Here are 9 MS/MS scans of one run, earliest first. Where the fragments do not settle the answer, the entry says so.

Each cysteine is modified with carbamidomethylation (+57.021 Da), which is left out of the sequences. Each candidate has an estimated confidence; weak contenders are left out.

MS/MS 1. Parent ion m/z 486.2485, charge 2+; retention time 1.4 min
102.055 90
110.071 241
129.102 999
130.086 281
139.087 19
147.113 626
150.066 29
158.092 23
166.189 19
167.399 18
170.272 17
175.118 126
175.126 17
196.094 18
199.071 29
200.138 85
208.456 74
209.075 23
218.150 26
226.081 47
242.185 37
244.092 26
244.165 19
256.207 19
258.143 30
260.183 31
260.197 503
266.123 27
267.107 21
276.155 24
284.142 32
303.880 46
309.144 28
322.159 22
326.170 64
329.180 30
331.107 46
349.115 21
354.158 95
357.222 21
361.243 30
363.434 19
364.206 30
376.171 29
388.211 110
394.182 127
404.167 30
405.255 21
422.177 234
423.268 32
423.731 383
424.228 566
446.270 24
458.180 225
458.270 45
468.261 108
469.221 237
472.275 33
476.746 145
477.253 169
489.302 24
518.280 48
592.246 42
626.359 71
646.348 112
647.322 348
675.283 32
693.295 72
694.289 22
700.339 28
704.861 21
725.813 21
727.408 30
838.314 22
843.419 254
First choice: unidentified

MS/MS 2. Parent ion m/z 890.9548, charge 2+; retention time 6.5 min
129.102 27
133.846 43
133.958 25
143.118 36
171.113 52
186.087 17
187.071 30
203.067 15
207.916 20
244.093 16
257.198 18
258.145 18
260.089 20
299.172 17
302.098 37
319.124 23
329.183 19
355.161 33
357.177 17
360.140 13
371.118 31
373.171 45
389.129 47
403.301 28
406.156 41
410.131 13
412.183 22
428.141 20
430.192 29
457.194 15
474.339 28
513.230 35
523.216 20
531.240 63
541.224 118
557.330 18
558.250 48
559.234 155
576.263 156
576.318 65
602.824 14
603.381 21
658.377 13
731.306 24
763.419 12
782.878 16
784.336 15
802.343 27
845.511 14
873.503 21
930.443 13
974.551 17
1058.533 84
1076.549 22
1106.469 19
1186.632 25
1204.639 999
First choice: no confident match

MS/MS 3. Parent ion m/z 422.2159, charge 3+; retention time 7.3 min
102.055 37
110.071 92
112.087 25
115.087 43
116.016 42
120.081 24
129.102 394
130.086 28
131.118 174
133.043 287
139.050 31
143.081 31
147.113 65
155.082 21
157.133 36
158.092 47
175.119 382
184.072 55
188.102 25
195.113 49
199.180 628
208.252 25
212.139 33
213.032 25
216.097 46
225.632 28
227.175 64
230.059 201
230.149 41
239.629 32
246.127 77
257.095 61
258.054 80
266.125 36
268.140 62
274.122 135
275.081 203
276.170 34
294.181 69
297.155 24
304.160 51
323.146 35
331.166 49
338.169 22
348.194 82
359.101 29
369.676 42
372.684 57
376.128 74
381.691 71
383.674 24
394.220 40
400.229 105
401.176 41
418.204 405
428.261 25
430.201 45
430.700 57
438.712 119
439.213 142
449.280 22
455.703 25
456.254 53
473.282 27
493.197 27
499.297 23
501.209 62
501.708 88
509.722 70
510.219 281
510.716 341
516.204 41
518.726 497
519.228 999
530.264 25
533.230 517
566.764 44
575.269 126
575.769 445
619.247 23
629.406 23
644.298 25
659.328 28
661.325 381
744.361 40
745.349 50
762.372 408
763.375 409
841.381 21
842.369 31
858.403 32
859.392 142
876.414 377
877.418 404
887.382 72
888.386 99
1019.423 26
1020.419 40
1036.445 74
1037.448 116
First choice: SRPHGACVPQR
Chance of being right: 0.50
Other candidates: something else (prob. 0.50)
Interpreted peaks: y1 at 175.119; imm. C(cam) at 133.043; y3 at 400.229; imm. H at 110.071; b5^2 at 268.140; y1-NH3 at 158.092; b4^2 at 239.629; y5 at 659.328; imm. R-NH3 at 112.087; b7^2 at 383.674; y4 at 499.297
Likely interfering peptide: IICNTKDNER (3+, m/z 421.54): b2 at 227.175; y2 at 304.160; y3 at 418.204; y4 at 533.230; y5 at 661.325; y6 at 762.372; y7 at 876.414; y8 at 1036.445

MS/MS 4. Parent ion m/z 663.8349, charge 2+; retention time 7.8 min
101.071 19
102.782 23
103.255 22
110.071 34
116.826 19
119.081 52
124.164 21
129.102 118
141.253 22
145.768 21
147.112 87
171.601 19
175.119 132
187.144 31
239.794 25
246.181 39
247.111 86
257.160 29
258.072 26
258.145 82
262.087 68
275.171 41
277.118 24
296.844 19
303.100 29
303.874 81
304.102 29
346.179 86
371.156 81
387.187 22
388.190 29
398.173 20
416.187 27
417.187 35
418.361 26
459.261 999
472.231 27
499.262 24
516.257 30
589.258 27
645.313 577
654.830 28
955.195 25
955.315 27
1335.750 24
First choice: no confident match

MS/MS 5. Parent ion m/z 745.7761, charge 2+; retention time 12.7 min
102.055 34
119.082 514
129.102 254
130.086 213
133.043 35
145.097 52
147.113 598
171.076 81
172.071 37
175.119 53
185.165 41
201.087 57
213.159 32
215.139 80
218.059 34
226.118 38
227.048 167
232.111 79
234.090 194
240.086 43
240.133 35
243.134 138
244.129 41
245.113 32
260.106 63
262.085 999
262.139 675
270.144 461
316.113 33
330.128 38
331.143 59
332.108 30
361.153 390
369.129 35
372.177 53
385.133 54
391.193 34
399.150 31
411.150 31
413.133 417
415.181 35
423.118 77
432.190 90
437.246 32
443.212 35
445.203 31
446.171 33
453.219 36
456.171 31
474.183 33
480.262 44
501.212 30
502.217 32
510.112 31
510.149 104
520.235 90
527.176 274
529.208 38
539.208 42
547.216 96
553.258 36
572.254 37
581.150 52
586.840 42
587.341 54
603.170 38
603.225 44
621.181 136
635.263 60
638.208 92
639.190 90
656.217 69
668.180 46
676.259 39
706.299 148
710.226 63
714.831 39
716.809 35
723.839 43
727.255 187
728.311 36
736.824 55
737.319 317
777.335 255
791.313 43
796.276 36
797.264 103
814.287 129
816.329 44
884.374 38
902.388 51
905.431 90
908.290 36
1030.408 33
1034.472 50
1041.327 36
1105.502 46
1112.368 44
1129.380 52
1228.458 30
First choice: unknown

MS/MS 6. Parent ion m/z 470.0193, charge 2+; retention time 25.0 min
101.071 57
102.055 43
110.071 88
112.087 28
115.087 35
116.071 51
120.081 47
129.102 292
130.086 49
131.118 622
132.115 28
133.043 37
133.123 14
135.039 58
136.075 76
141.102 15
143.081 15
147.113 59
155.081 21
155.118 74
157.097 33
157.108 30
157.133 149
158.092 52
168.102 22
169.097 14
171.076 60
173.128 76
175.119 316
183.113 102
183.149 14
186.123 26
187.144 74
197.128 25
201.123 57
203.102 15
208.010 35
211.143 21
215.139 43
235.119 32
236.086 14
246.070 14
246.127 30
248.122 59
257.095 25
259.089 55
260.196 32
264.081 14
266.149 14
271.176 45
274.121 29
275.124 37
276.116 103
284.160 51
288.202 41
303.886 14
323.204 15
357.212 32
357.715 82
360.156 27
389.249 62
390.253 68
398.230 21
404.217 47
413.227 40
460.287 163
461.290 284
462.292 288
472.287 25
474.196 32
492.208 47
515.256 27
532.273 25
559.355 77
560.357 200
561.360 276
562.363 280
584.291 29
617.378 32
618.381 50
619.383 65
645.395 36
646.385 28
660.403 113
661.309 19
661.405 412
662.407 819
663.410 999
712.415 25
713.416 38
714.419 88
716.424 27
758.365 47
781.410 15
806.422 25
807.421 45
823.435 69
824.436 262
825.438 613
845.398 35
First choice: unknown

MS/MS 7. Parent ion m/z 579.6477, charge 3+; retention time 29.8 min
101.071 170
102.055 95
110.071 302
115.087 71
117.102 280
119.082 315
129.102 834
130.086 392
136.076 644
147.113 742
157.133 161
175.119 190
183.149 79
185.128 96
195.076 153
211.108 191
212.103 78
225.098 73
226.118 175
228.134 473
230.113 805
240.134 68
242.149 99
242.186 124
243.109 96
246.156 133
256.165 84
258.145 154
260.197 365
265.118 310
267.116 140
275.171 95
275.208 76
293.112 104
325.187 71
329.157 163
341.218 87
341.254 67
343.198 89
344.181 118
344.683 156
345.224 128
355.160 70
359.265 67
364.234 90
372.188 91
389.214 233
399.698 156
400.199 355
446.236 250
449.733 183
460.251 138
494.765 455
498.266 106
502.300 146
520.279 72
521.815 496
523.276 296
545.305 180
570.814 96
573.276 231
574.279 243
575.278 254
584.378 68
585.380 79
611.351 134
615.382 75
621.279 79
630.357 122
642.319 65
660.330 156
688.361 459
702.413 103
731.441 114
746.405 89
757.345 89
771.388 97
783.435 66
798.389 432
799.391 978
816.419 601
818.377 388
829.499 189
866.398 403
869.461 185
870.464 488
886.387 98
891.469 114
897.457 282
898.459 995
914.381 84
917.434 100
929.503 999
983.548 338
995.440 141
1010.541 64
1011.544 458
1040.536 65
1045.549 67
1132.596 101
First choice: none found

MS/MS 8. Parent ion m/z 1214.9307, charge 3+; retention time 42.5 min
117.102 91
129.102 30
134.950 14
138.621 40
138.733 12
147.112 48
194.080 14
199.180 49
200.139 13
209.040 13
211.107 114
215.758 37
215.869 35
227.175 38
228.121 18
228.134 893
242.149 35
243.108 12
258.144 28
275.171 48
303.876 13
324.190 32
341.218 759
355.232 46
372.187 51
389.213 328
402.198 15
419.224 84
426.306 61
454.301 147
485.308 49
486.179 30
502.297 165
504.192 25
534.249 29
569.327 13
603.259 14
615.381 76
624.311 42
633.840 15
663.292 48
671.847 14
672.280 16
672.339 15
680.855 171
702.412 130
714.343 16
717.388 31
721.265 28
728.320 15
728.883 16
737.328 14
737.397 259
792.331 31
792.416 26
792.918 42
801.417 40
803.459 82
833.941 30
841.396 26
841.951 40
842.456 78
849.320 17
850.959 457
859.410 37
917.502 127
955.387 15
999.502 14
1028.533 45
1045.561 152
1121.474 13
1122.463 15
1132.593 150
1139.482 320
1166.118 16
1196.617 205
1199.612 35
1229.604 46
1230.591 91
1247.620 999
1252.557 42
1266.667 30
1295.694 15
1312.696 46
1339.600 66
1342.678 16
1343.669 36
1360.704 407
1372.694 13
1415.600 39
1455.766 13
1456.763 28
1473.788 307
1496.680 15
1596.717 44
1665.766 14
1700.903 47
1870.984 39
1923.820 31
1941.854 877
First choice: none found

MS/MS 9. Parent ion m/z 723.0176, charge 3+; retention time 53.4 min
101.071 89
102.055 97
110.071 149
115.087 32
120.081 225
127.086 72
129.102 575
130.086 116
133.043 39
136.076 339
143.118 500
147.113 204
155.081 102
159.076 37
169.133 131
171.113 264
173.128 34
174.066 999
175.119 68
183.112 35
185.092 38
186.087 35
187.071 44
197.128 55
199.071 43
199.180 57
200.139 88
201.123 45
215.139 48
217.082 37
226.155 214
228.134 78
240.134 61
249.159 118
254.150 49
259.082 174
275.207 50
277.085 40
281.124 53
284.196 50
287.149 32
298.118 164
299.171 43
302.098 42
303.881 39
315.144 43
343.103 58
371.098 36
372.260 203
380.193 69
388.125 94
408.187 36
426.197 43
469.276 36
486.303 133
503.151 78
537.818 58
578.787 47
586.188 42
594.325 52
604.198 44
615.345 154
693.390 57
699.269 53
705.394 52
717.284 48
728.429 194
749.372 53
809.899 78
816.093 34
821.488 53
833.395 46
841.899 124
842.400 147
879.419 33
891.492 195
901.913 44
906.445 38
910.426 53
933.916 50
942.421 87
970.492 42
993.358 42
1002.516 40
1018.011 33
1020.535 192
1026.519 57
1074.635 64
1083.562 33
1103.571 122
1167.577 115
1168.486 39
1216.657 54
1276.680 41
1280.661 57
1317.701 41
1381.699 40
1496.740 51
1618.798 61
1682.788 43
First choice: no confident match

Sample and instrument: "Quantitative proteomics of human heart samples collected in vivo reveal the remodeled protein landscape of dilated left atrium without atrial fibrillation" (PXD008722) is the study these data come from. organism=Homo sapiens. Sample conditions: material: right atrium biopsy; clinical group: mitral valve regurgitation; fraction: 4. Protease: trypsin. Mass spectrometer Q Exactive, fragmentation HCD.